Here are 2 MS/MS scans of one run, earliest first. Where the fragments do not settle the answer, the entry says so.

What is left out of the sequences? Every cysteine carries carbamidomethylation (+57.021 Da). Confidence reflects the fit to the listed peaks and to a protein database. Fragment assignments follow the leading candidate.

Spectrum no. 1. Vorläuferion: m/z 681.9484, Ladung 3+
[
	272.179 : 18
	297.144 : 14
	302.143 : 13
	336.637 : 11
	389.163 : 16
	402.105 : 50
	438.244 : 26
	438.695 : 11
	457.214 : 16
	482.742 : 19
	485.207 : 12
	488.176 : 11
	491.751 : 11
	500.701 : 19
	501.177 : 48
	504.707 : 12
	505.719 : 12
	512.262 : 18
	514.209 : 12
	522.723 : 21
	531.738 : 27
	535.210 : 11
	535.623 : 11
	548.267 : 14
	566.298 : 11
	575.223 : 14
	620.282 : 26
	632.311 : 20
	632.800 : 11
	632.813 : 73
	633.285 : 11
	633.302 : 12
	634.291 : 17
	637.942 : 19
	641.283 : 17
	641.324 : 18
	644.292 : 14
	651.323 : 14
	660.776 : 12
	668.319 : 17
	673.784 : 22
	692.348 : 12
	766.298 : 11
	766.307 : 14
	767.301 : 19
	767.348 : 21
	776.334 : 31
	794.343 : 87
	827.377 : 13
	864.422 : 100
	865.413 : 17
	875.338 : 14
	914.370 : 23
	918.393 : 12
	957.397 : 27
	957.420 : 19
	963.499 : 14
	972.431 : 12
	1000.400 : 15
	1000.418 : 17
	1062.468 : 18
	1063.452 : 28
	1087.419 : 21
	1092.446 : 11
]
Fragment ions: 512.262 (y4+) | 766.298 (y6+ +SS(ph)) | 1000.400 (y8+ +SF) | 500.701 (y8++) | 1087.419 (y9+ +S) | 457.214 (b4+) | 620.282 (b5+ +Y) | 794.343 (b7+ +SS) | 957.397 (b8+ +Y) | 522.723 (b9++ +S) | 668.319 (y6-H3PO4+) | 535.210 (y9-H2O++) | 776.334 (b7-H2O+) | 389.163 (b7-NH3++) | 514.209 (b9-NH3++) | 875.338 (b15-NH3++) | 402.105 (int. FSS(ph))
Candidates, best first:
1. GRENYSSYSSFSS(ph)PHMK: medium
2. GRENYSSYSSFS(ph)SPHMK: very low

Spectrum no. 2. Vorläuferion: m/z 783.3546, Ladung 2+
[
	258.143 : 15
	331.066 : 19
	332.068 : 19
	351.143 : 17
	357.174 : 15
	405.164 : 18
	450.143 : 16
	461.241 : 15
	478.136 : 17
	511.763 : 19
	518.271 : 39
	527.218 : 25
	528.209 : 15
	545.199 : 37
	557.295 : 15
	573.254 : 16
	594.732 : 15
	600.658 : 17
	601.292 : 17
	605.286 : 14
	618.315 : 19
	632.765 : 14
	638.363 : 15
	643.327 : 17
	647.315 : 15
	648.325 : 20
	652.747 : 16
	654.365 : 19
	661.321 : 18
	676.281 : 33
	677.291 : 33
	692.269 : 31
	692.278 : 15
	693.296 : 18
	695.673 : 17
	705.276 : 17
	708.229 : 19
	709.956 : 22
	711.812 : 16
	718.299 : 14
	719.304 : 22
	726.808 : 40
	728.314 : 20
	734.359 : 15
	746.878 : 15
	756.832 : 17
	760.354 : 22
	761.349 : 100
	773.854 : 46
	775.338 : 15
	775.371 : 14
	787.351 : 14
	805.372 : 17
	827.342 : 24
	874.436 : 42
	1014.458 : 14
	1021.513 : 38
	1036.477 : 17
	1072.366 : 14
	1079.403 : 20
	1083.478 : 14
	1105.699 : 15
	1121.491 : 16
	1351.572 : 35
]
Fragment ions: 461.241 (y4+) | 518.271 (y5+ +G) | 647.315 (y6+ +E) | 761.349 (y7+ +N) | 874.436 (y8+ +L) | 1021.513 (y9+ +F) | 632.765 (y10++ +Y(ph)) | 1351.572 (y11+ +S) | 676.281 (y11++) | 726.808 (y12++ +T) | 545.199 (b4+) | 692.269 (b5+ +F) | 718.299 (y12-NH3++) | 787.351 (b6-H2O+) | 734.359 (prec-H3PO4++) | 357.174 (int. LNE) | 478.136 (int. SY(ph)F)
Candidates, best first:
1. ITSY(ph)FLNEGSQAR: high
Residues the ladder does not order: S10-R13

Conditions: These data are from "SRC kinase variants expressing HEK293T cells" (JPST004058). In terms of species, the sample is from Homo sapiens. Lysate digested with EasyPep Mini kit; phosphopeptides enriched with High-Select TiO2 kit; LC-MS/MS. The peptides come from proteins digested with trypsin.